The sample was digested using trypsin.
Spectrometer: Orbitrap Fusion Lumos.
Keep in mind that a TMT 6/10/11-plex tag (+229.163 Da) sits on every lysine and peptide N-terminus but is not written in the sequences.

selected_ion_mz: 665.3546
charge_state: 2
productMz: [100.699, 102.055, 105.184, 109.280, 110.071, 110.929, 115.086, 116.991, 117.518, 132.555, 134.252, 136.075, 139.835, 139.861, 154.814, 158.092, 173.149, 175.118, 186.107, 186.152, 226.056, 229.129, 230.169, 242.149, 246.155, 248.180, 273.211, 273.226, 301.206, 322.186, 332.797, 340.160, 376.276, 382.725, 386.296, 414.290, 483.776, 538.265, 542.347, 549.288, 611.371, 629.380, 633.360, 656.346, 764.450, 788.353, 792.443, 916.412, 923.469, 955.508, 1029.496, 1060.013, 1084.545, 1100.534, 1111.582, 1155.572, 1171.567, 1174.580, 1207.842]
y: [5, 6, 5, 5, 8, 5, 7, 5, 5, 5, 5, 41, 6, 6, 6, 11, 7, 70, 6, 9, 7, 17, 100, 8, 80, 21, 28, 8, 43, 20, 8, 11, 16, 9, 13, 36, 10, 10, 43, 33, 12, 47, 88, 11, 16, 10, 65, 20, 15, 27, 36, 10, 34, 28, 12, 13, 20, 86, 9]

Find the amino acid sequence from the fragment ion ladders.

The uncharged mass of the precursor at m/z 665.3546 (2+) is 1328.695 Da.

Stepping through the y ions from the C-terminus, beginning from water plus a proton (19.018):
y1 175.118: +156.100 = R
y2 246.155: +71.037 = A
y4 538.265: +292.110 = a gap consistent with E + Y
y6 788.353: +250.088 = a gap consistent with C + F, or S + Y
y7 916.412: +128.059 = Q
y8 1029.496: +113.084 = L/I
From the final y ion to the whole peptide (MH+): 300.21 = A with the terminal +229.16

b ions: N-terminus first, starting mass one proton (1.007):
b1 301.206: +300.199 = A with the terminal +229.16
b2 414.290: +113.084 = L/I
b3 542.347: +128.057 = Q
b4 629.380: +87.033 = S
b5 792.443: +163.063 = Y
b6 955.508: +163.065 = Y
b7 1084.545: +129.037 = E
Spacing between the final b ion and MH+ minus water: 227.15 = a gap consistent with A + R, or L/I + N, or Q + V

The matching peptide is ALQSYYEAR; 1328.693 Da is its calculated mass. Note that the steps do not separate L from I.

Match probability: 99%
Assigned peaks:
immonium E: 102.055
immonium Y: 136.075
y1-NH3: 158.092
y1: 175.118
y2-NH3: 229.129
intact tag: 230.169
internal-LQ: 242.149
y2: 246.155
a1: 273.211
b1: 301.206
a2: 386.296
b2: 414.290
y4: 538.265
b3: 542.347
b4-H2O: 611.371
b4: 629.380
p-H2O 2+: 656.346
a5: 764.450
y6: 788.353
b5: 792.443
y7: 916.412
b6: 955.508
y8: 1029.496
b7: 1084.545